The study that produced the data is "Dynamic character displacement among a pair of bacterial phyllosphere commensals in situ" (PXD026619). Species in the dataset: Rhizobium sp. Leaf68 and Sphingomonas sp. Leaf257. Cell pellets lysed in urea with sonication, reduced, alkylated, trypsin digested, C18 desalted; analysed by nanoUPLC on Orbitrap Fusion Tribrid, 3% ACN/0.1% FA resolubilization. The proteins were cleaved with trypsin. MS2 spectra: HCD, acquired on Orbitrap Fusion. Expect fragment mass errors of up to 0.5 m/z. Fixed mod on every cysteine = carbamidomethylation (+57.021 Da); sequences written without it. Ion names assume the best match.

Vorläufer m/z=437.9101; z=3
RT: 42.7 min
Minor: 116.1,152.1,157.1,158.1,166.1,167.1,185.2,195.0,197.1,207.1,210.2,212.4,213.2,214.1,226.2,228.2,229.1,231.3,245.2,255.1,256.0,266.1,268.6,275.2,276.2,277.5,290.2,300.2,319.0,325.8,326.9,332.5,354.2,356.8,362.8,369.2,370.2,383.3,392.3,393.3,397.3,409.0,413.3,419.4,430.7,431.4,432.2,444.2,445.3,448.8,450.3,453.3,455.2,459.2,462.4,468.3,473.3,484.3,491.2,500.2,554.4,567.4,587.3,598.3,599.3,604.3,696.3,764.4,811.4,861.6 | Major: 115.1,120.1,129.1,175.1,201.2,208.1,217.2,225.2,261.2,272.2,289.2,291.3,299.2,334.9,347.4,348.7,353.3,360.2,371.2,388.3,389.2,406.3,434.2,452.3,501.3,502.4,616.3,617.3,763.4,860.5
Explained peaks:
* 388.3 = y3
* 616.3 = y5
* 501.3 = y4
* 225.2 = b2
* 452.3 = b4
* 289.2 = y2
* 175.1 = y1
* 406.3 = b7 2+
* 272.2 = y2-NH3
* 353.3 = b3
* 763.4 = y6
* 120.1 = F immonium
* 617.3 = y5 iso1
* 434.2 = b4-H2O
* 502.4 = y4 iso1
* 860.5 = y7
* 389.2 = y3 iso1
* 371.2 = y3-NH3
* 348.7 = b6 2+
* 275.2 = b5 2+
* 197.1 = a2
* 430.7 = y7 2+
* 599.3 = y5-NH3
* 354.2 = b3 iso1
* 453.3 = b4 iso1
* 764.4 = y6 iso1
* 696.3 = b6
* 811.4 = b7
* 207.1 = b2-H2O
* 861.6 = y7 iso1
Likeliest peptide: SHKVPFDIVNR (confidence 99%)
Modified residues: none | Formula: C59H94N18O16 | Calculated monoisotopic mass: 1310.7095 Da | Intensity explained: 60% | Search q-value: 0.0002 | Protein: DNA-directed RNA polymerase subunit beta' (rpoC, A0A147I2Q2) | Position in protein: 583-593 | Neutral mass: 1310.708 Da